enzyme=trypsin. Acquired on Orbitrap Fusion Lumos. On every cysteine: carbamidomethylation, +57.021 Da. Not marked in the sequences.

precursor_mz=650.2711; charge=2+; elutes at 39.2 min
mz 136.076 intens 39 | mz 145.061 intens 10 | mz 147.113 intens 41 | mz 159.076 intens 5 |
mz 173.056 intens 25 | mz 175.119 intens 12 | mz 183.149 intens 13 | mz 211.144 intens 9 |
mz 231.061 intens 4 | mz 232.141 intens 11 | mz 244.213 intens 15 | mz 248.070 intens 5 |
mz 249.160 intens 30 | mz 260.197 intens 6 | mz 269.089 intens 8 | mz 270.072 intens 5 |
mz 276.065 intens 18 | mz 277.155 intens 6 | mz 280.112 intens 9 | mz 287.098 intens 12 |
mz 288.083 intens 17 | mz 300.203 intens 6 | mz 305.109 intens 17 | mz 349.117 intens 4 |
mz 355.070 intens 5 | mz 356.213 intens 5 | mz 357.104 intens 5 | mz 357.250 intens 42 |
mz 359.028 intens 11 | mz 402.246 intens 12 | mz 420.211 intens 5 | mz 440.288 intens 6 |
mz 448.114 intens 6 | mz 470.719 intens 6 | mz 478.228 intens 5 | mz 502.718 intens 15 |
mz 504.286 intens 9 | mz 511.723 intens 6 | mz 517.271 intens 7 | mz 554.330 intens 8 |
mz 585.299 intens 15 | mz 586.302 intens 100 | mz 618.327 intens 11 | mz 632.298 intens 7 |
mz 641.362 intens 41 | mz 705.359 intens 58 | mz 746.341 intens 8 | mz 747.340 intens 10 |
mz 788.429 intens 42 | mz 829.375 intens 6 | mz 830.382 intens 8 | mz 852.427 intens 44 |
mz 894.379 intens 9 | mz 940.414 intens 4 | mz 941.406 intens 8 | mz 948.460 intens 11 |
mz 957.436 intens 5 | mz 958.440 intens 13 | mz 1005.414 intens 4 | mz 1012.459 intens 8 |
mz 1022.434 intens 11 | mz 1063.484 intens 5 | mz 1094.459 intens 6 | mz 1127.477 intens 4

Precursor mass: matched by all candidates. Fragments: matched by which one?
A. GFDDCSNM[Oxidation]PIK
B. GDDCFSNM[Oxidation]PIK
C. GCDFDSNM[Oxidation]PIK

Answer: B
Counting the matched b and y ions gives 6 for A, 12 for B and 6 for C.

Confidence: 0.99
Peak annotations:
mz,ion
147.113,y1
260.197,y2
357.250,y3
504.286,y4
618.327,y5
705.359,y6
852.427,y7
1012.459,y8
1127.477,y9
173.056,b2
288.083,b3
448.114,b4
440.288,y4-64
554.330,y5-64
641.362,y6-64
788.429,y7-64
948.460,y8-64
1063.484,y9-64
270.072,b3-18
145.061,a2
349.117,internal SNM[Oxidation]
Probable co-eluting peptide: YIQM[Oxidation]NDDGIGR [z=2] - y1 175.119, y2 232.141, b2 277.155, y4 402.246, y5 517.271, y6 632.298, y7 746.341